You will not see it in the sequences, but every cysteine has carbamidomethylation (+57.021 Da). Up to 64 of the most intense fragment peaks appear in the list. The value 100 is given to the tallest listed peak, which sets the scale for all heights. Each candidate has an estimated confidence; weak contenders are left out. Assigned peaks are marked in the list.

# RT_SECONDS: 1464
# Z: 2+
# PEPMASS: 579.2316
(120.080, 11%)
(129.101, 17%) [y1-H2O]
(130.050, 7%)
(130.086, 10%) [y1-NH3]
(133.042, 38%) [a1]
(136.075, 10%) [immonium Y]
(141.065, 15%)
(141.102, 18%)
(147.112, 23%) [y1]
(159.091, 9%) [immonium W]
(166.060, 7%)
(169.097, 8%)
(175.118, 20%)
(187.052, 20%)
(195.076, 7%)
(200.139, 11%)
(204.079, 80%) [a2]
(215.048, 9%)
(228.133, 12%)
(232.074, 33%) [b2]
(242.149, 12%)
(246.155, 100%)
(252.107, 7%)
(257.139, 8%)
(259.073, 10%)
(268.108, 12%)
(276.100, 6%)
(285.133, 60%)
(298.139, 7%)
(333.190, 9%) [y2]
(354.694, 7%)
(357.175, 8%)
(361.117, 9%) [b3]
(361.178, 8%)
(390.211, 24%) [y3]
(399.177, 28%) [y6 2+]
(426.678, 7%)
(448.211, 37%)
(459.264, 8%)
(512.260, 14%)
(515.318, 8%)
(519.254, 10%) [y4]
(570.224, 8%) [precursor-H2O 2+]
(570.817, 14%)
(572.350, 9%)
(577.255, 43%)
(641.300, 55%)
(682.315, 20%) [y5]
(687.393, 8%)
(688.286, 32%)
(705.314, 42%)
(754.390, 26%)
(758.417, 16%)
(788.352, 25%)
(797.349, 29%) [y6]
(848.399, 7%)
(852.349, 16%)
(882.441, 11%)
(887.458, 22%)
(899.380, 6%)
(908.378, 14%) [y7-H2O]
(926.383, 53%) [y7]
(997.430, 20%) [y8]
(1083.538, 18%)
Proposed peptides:
1. CAEDYEGWK | near certain
Molecular formula: C50H68N12O18S
Error: -0.8 ppm
Intensity explained: 35%
Backbone bonds with an ion: 8 of 8
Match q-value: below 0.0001
Species: Caenorhabditis elegans
Residues the ladder does not order: none

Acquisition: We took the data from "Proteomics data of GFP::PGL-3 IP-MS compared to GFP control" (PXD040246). The sample comes from Caenorhabditis elegans. Recorded for this sample: material: embryos; treatment: heat stress (26 °C); extract: GFP-Trap immunoprecipitation. Cleavage enzyme: trypsin. Tandem mass spectra were obtained on Orbitrap Exploris 480 by means of HCD fragmentation.